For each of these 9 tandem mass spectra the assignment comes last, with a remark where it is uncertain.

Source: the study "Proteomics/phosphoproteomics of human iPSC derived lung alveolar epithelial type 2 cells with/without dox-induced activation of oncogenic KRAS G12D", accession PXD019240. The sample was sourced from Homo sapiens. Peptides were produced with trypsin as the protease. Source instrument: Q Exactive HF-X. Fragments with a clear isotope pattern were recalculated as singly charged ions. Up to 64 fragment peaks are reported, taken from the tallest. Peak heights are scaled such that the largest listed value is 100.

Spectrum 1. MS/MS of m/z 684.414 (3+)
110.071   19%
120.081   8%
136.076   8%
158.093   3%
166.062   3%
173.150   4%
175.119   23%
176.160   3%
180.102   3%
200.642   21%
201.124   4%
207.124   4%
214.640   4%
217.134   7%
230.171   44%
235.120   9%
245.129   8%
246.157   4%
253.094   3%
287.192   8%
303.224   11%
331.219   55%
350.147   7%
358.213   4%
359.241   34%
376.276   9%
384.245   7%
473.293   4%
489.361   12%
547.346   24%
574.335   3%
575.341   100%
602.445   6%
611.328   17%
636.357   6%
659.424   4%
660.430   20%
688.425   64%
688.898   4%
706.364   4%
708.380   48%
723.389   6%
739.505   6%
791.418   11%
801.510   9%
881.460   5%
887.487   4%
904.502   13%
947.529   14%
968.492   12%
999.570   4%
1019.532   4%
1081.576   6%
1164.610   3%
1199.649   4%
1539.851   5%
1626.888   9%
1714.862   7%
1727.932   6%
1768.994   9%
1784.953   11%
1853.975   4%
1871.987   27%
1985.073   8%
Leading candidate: (+229.16)-LK(+100.02)GSGNLEAIHIIK(+229.16) 30%
Fragment annotation:
376.276  y1
489.361  y2
602.445  y3
739.505  y4
358.213  b4++
999.570  b7
1199.649  b9
110.071  H immonium
230.171  whole tag

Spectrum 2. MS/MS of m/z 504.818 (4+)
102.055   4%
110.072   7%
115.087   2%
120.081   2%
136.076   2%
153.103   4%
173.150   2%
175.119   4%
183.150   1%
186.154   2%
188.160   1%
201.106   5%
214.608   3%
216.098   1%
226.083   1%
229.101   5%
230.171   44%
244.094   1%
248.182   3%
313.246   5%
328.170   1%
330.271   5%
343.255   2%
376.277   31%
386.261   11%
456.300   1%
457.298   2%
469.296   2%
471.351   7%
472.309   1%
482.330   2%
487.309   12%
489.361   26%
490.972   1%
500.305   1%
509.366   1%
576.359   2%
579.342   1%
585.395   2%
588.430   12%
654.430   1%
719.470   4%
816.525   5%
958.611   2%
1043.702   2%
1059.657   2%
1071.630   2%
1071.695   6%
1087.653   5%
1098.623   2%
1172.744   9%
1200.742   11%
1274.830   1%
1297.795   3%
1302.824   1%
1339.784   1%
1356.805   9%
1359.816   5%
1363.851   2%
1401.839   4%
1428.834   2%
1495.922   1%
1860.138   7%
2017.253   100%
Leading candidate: LK(+229.16)NEK(+229.16)EPMVLK(+229.16) 99%
Matched intensity: 42% | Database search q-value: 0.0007
Fragment annotation:
376.277  y1
489.361  y2
588.430  y3
719.470  y4
816.525  y5
1302.824  y7
471.351  b2
585.395  b3
1071.695  b5
1200.742  b6
1297.795  b7
1428.834  b8
1043.702  a5
1172.744  a6
328.170  internal PMV
958.611  internal K(+229.16)NEK(+229.16)
102.055  E immonium
230.171  whole tag

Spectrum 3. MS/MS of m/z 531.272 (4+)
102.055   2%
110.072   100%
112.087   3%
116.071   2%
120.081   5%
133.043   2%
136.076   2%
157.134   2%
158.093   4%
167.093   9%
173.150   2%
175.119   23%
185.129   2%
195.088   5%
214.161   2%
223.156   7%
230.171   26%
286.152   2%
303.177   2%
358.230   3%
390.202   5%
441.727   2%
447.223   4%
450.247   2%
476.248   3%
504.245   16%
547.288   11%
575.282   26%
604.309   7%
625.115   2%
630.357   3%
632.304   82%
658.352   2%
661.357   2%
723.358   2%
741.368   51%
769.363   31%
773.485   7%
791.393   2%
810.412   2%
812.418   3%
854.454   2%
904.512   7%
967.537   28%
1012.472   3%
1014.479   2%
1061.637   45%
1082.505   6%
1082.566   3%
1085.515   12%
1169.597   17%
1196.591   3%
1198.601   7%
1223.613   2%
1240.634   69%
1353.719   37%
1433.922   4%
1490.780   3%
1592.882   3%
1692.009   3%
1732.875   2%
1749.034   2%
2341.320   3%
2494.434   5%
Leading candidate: (+229.16)-C(+57.02)GGAGHIASDC(+57.02)K(+229.16)FQR 99%
Matched intensity: 79% | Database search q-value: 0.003
Fragment annotation:
175.119  y1
303.177  y2
450.247  y3
967.537  y5
1082.566  y6
1169.597  y7
1240.634  y8
1353.719  y9
1490.780  y10
1732.875  y14
390.202  b1
447.223  b2
504.245  b3
575.282  b4
632.304  b5
769.363  b6
441.727  b7++
158.093  y1-NH3
286.152  y2-NH3
1223.613  y8-NH3
476.248  a3
547.288  a4
604.309  a5
741.368  a6
157.134  internal IA-CO
167.093  internal GH-CO
185.129  internal IA
195.088  internal GH
110.072  H immonium
112.087  R-NH3 immonium
120.081  F immonium
133.043  C(cam) immonium
230.171  whole tag

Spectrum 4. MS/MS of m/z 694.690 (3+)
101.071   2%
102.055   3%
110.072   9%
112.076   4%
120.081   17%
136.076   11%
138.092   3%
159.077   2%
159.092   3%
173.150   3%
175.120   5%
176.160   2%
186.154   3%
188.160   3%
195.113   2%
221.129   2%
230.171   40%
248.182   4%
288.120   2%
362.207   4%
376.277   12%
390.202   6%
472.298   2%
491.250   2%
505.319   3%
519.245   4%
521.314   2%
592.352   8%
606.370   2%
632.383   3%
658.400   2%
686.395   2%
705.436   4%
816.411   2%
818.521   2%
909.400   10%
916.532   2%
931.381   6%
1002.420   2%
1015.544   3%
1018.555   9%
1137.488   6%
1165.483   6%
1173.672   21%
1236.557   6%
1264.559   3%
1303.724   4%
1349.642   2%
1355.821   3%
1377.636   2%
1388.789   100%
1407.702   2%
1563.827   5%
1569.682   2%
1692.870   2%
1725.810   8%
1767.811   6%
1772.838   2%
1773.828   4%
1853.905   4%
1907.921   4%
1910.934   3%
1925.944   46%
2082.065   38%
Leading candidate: (+229.16)-C(+57.02)EFQDAYVLLSEK(+229.16) and a sodium ion in place of a proton (+21.982 Da), position not fixed by the fragments 90%
Fragment annotation:
376.277  y1
505.319  y2
592.352  y3
705.436  y4
818.521  y5
1563.827  y11
1692.870  y12
390.202  b1
519.245  b2
931.381  b5
1002.420  b6
1165.483  b7
1264.559  b8
1377.636  b9
362.207  a1
491.250  a2
1137.488  a7
1236.557  a8
1349.642  a9
2082.065  p
101.071  Q immonium
102.055  E immonium
120.081  F immonium
136.076  Y immonium
230.171  whole tag

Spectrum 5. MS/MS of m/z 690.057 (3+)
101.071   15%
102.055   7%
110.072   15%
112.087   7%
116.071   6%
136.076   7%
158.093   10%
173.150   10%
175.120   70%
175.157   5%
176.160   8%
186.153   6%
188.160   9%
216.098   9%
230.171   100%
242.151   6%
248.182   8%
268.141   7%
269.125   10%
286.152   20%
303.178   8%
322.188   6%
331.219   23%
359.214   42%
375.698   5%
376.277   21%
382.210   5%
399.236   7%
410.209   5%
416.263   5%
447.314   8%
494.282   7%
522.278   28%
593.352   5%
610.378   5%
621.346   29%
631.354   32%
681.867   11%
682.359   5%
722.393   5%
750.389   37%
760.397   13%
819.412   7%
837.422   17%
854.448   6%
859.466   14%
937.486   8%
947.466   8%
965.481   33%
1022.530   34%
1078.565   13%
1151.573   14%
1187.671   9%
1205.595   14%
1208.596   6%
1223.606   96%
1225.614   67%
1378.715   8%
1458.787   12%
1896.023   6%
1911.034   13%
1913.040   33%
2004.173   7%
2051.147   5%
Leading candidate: (+229.16)-K(+100.02)NK(+229.16)EEAAEYAK(+229.16) 40%
Fragment annotation:
376.277  y1
447.314  y2
610.378  y3
1187.671  b5
1458.787  b8
593.352  y3-NH3
722.393  y4-NH3
621.346  b6-NH3++
102.055  E immonium
136.076  Y immonium
230.171  whole tag

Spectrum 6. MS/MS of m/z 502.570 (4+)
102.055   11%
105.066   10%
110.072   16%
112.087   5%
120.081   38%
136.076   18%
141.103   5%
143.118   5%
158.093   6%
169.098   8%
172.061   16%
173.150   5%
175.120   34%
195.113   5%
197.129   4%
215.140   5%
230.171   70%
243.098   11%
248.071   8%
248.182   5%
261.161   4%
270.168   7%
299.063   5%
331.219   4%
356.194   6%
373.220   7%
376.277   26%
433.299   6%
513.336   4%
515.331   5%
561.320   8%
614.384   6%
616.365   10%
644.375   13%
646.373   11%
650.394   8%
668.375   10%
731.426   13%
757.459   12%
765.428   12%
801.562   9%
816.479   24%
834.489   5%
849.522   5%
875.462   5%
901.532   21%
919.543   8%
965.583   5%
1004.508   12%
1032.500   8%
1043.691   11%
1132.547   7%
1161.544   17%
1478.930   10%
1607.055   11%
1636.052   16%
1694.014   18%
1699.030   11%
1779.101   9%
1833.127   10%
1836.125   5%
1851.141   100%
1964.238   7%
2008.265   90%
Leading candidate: (+229.16)-TLK(+229.16)IEYAK(+229.16)PTR 75%
Fragment annotation:
175.120  y1
373.220  y3
331.219  b1
801.562  b3
1043.691  b5
158.093  y1-NH3
356.194  y3-NH3
102.055  E immonium
112.087  R-NH3 immonium
136.076  Y immonium
230.171  whole tag

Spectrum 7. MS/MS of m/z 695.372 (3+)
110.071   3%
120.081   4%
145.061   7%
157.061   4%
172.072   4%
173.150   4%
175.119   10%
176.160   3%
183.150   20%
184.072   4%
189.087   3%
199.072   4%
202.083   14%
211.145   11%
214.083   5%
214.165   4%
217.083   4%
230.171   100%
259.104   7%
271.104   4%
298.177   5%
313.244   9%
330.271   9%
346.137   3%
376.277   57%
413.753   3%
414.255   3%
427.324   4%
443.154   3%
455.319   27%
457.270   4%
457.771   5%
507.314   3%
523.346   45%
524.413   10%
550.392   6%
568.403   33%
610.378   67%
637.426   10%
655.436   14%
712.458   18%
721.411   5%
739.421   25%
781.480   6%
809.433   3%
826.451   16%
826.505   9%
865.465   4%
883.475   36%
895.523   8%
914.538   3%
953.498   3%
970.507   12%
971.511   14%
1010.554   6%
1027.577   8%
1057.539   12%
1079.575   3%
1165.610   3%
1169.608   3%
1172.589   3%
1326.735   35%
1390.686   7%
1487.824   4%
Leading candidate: K(+229.16)PLSGNSNSSGSESFK(+229.16) 98%
Matched intensity: 82% | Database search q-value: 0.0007
Fragment annotation:
376.277  y1
523.346  y2
610.378  y3
739.421  y4
826.451  y5
883.475  y6
970.507  y7
1057.539  y8
455.319  b2
568.403  b3
655.436  b4
712.458  b5
826.505  b6
413.753  b6++
457.270  b7++
1027.577  b8
721.411  y4-H2O
809.433  y5-NH3
865.465  y6-H2O
550.392  b3-H2O
637.426  b4-H2O
895.523  b7-H2O
1010.554  b8-NH3
330.271  a1
427.324  a2
145.061  internal SG
172.072  internal GN
183.150  internal PL-CO
184.072  internal NS-H2O
189.087  internal SE-CO
199.072  internal SE-H2O
202.083  internal NS
211.145  internal PL
217.083  internal SE
259.104  internal SGN
298.177  internal PLS
346.137  internal SGNS
120.081  F immonium
230.171  whole tag
971.511  y7 isotope

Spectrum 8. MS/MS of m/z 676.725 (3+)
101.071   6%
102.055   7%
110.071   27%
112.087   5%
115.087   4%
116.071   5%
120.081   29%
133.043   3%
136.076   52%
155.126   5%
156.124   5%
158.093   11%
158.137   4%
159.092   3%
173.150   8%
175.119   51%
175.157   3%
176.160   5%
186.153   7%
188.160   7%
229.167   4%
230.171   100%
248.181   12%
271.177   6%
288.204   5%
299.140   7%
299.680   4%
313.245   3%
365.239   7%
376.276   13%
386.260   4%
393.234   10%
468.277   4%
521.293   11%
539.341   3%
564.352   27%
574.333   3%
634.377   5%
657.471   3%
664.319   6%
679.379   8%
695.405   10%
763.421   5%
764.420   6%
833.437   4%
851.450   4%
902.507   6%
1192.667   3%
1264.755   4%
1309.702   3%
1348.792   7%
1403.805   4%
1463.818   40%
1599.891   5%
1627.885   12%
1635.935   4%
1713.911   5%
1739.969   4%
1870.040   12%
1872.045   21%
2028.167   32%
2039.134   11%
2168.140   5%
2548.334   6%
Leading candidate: (+229.16)-YQLELK(+229.16)DDYIIR at M+1 99%
Matched intensity: 53% | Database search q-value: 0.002
Fragment annotation:
175.119  y1
288.204  y2
564.352  y4
679.379  y5
1264.755  y8
393.234  b1
521.293  b2
634.377  b3
763.421  b4
1348.792  b7
1463.818  b8
1739.969  b10
158.093  y1-NH3
271.177  y2-NH3
365.239  a1
101.071  Q immonium
102.055  E immonium
112.087  R-NH3 immonium
136.076  Y immonium
230.171  whole tag
764.420  b4 isotope

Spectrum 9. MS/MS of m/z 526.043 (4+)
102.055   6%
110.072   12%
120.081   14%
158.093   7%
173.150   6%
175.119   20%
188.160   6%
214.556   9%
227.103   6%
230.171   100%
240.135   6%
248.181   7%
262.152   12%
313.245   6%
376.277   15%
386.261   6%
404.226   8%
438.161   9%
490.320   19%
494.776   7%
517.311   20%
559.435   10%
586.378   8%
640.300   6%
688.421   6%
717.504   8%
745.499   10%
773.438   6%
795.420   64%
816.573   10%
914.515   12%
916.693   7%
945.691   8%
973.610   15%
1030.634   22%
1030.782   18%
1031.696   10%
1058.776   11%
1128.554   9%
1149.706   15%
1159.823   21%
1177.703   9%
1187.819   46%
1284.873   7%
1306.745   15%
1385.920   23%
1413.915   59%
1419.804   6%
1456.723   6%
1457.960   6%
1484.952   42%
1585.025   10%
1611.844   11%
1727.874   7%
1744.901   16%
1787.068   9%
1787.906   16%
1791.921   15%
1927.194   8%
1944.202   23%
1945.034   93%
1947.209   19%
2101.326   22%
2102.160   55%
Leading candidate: (+229.16)-K(+229.16)GTVEGFEPADNK(+229.16), carrying a sodium ion in place of a proton (+21.982 Da) at an undetermined site 40%
Fragment annotation:
376.277  y1
490.320  y2
773.438  y5
1128.554  y8
745.499  b3
973.610  b5
1030.634  b6
1177.703  b7
1611.844  b11
559.435  a1
717.504  a3
1149.706  a7
102.055  E immonium
120.081  F immonium
230.171  whole tag